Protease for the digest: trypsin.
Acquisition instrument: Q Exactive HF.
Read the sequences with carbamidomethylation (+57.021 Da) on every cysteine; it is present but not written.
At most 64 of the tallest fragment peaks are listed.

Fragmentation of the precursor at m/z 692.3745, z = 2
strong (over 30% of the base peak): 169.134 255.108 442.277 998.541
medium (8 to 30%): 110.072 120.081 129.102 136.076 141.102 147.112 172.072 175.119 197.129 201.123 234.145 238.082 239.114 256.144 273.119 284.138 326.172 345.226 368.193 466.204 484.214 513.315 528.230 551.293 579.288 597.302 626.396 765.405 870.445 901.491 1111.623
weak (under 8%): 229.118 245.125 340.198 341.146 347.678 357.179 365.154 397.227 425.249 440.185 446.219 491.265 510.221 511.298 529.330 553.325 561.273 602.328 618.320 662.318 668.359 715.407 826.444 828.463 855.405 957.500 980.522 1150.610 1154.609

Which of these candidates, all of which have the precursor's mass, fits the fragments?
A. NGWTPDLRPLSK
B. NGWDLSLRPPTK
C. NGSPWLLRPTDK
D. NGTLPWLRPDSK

D, namely NGTLPWLRPDSK. Count of matched b and y ions: 4 for A, 2 for B, 2 for C and 11 for D.

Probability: 99%
Fragment annotation:
129.102 y_1-H2O
147.112 y_1
172.072 b_2
234.145 y_2
245.125 a_3
255.108 b_3-H2O
273.119 b_3
368.193 b_4-H2O
446.219 y_4
491.265 y_8-NH3++
553.325 internal-PWLR
602.328 y_5
715.407 y_6
765.405 b_7-NH3
901.491 y_7
980.522 y_8-H2O
998.541 y_8
1111.623 y_9
1150.610 b_10